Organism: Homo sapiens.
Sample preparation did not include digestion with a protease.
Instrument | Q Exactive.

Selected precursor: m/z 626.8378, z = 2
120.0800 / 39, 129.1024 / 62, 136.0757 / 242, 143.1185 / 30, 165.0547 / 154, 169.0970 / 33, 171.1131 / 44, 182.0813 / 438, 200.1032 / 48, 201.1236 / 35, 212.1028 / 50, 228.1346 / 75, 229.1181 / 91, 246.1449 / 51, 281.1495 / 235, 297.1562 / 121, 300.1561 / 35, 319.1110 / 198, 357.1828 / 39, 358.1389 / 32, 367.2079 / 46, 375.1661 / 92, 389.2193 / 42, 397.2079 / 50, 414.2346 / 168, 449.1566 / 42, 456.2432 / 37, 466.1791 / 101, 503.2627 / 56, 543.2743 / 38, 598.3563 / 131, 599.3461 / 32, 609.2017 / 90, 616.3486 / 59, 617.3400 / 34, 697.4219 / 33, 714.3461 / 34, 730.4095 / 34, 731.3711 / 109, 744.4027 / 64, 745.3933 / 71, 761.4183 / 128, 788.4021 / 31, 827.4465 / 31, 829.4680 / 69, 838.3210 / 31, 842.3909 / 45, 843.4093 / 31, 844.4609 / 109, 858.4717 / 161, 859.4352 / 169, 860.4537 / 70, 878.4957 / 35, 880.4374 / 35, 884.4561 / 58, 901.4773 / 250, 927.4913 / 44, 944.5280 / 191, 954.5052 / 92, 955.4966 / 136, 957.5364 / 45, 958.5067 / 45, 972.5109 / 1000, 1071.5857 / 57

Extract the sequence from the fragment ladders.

The precursor at m/z 626.8378 with charge 2+ has a neutral mass of 1251.661 Da.

y series, C-terminal residue first, counted from water plus a proton (19.018):
y1 182.0813: +163.0635 = Y
y2 281.1495: +99.0682 = V
y 878.4957: +597.3462 = a gap (residues unknown)
End of the y ladder to MH+: 374.17 = a gap (residues unknown)

We read the b series from the N-terminus, starting from a proton (1.007):
b2 212.1028: +211.0955 = tentatively N + P, order unknown
b3 375.1661: +163.0633 = Y
b4 503.2627: +128.0966 = K
b5 616.3486: +113.0859 = L/I
b6 731.3711: +115.0225 = D
b7 844.4609: +113.0898 = L/I
b8 901.4773: +57.0164 = G
b9 972.5109: +71.0336 = A
b10 1071.5857: +99.0748 = V
MH+ minus water minus the last b ion: 163.07 = Y

The steps fix [gap 211.0955]YKLDLGAVY, where a mass stands for residues that they leave open. I and L are not distinguished.

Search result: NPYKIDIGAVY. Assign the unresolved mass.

The gap of 211.0955 is NP, calculated 211.096.
Peptide mass: 1251.650 Da (calculated).

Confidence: 0.99
Peaks accounted for: 136.0757 Imm-Y, 143.1185 internal IG-CO, 171.1131 internal IG, 182.0813 y1, 201.1236 internal ID-CO, 212.1028 b2, 228.1346 internal GAV, 229.1181 internal ID, 281.1495 y2, 357.1828 b6-H2O 2+, 358.1389 b3-NH3, 375.1661 b3, 389.2193 internal PYK, 503.2627 b4, 616.3486 b5, 714.3461 b6-NH3, 730.4095 internal PYKIDI, 731.3711 b6, 844.4609 b7, 878.4957 y8, 884.4561 b8-NH3, 901.4773 b8, 954.5052 b9-H2O, 955.4966 b9-NH3, 972.5109 b9, 1071.5857 b10